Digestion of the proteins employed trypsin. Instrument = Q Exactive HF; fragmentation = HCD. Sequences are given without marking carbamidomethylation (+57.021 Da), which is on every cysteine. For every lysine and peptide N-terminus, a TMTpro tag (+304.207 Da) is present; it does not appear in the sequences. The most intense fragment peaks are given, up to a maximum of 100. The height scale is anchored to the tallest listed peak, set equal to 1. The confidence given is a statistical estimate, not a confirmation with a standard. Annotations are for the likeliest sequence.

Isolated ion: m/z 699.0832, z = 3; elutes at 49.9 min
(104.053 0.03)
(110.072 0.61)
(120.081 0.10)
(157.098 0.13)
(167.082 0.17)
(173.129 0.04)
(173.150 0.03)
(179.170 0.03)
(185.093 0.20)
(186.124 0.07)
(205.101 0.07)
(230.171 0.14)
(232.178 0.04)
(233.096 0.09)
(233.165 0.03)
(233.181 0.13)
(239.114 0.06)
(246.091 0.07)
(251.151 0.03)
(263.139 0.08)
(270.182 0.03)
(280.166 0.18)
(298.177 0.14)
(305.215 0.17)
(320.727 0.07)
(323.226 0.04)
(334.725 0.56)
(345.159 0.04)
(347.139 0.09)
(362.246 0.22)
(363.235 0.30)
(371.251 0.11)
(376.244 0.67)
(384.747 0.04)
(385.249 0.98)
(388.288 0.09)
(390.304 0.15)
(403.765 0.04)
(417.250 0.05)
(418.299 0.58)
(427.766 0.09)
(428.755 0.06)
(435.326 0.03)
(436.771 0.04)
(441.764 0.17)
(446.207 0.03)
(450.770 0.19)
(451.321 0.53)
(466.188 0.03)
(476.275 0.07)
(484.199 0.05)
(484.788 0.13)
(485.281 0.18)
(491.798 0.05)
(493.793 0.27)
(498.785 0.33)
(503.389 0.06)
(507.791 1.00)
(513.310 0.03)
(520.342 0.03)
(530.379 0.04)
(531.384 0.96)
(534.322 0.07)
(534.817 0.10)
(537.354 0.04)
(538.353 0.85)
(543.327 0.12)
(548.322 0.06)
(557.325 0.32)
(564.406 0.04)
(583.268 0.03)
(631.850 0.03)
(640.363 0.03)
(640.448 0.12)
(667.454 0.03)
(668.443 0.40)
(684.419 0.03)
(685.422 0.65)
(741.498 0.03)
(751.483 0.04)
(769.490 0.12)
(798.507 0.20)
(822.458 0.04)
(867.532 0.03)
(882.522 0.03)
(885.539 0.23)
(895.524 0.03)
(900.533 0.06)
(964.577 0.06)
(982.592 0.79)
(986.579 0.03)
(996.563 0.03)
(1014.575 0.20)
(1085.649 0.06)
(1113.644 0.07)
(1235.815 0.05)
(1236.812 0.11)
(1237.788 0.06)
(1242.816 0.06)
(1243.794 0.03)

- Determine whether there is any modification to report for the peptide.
  None to report.

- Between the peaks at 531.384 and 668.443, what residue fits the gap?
  Taking the difference yields 137.059, in agreement with histidine (H), residue mass 137.059.

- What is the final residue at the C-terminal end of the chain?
  K, that is, lysine.

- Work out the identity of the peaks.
  - y1, 451.321
- y2, 538.353
- y3, 685.422
- y4, 798.507
- y5, 885.539
- y6, 982.592
- y6^2, 491.798
- b1, 418.299
- b2, 531.384
- b3, 668.443
- b3^2, 334.725
- b4, 769.490
- b4^2, 385.249
- b5, 900.533
- b5^2, 450.770
- b6, 1014.575
- b6^2, 507.791
- b7, 1113.644
- b7^2, 557.325
- y2-H2O, 520.342
- y5-H2O, 867.532
- y6-H2O, 964.577
- b4-H2O, 751.483
- b4-H2O^2, 376.244
- b5-H2O, 882.522
- b5-H2O^2, 441.764
- b6-H2O, 996.563
- b6-H2O^2, 498.785
- b7-H2O^2, 548.322
- b9-H2O^2, 640.363
- a1, 390.304
- a2, 503.389
- a3, 640.448
- a4, 741.498
- a6, 986.579
- a7, 1085.649
- internal PS-CO, 157.098
- internal PS-H2O, 167.082
- internal PS, 185.093
- internal TM-CO, 205.101
- internal TM, 233.096
- internal HT, 239.114
- internal MN, 246.091
- internal LH, 251.151
- internal PSL-H2O, 280.166
- internal PSL, 298.177
- internal MNV, 345.159
- internal TMN, 347.139
- internal TMNV, 446.207
- internal HTMN, 484.199
- imm M, 104.053
- imm H, 110.072
- imm F, 120.081
- tag ion, 305.215

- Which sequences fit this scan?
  {"LLHTMNVPSLFSK": 0.99}